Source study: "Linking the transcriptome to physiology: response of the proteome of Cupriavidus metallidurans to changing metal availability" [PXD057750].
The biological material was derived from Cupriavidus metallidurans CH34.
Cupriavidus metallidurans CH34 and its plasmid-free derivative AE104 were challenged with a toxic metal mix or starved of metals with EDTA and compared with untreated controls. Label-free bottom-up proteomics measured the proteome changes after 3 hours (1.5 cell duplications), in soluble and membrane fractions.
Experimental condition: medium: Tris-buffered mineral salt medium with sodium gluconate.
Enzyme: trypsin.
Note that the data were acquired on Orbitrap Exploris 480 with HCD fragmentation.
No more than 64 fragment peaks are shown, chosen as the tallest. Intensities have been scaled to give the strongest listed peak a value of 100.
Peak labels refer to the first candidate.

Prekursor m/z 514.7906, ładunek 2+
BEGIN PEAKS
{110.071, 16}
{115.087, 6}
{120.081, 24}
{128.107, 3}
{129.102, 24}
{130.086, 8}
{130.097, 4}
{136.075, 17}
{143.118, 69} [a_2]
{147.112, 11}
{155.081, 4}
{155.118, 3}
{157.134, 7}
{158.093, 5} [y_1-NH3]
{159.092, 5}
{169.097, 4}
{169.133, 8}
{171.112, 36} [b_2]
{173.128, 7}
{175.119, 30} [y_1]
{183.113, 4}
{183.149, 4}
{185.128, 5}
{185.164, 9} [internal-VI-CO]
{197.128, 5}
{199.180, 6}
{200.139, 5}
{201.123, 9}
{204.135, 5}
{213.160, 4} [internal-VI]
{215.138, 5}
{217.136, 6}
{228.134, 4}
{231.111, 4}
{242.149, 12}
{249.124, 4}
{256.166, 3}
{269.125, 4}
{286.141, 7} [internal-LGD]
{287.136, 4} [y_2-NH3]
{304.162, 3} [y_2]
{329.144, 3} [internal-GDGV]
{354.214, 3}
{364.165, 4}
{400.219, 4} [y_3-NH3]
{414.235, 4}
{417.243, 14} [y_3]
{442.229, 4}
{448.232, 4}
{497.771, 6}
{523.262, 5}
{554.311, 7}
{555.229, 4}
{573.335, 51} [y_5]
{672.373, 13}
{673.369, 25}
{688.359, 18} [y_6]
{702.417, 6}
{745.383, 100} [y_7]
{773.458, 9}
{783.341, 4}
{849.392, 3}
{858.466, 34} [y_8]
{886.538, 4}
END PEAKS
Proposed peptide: GLLGDGVIER (confidence 0.99)
Error: +0.4 ppm
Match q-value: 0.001
From protein: Glutamate synthase [NADPH] large chain (gltB, Q1LI91)
Species: Cupriavidus metallidurans
Neutral mass: 1027.567 Da
Residues whose order the peaks leave open: G1-L2, G6-V7